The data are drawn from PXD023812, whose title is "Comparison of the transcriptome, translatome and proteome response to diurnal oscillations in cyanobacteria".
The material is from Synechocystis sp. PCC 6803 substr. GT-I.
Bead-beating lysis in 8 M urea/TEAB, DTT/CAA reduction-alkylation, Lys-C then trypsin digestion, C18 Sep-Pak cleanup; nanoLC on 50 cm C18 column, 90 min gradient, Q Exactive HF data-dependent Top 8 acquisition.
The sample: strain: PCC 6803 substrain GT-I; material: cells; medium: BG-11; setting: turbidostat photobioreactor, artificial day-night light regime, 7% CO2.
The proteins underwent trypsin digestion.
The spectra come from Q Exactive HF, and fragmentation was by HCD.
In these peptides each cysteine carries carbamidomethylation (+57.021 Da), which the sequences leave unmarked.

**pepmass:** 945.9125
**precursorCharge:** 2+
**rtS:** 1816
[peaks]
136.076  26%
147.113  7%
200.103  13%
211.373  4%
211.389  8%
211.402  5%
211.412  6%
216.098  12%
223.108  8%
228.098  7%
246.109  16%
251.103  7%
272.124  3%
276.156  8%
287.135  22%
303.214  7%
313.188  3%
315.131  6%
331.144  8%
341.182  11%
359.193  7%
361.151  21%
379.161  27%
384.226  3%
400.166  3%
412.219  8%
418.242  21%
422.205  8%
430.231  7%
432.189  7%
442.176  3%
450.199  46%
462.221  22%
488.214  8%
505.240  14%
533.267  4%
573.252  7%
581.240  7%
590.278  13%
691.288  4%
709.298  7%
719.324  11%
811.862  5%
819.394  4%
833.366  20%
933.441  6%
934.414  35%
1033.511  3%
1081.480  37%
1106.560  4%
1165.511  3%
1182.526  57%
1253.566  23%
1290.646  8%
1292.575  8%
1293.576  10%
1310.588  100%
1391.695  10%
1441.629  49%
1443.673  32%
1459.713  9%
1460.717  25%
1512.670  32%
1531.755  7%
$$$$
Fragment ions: 136.076 imm. Y, 147.113 y1, 200.103 QA internal, 216.098 SQ internal, 223.108 a2, 251.103 b2, 276.156 y2, 287.135 SQA internal, 315.131 EQG internal, 331.144 QAM internal, 361.151 b3-H2O, 379.161 b3, 422.205 a4, 432.189 b4-H2O, 450.199 b4, 462.221 y4, 573.252 y5-NH3, 581.240 b5, 590.278 y5, 691.288 b7-H2O, 709.298 b7, 719.324 y6, 811.862 y15-H2O²⁺, 833.366 y7, 934.414 y8, 1081.480 y9, 1165.511 y10-NH3, 1182.526 y10, 1253.566 y11, 1292.575 y12-H2O, 1293.576 y12-H2O 13C, 1310.588 y12, 1441.629 y13, 1512.670 y14
Assignment: YSQAMGATFTNEQGEEK - 0.99
Formula: C79H119N21O31S
Calculated mass: 1889.8102 Da
Precursor mass error: +0.2 ppm
Explained intensity: 72%
Bond coverage: 14 of 16
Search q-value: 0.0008
Source protein: Proline--tRNA ligase (proS, P73942)
Taxon: Synechocystis sp.
Measured neutral mass: 1889.810 Da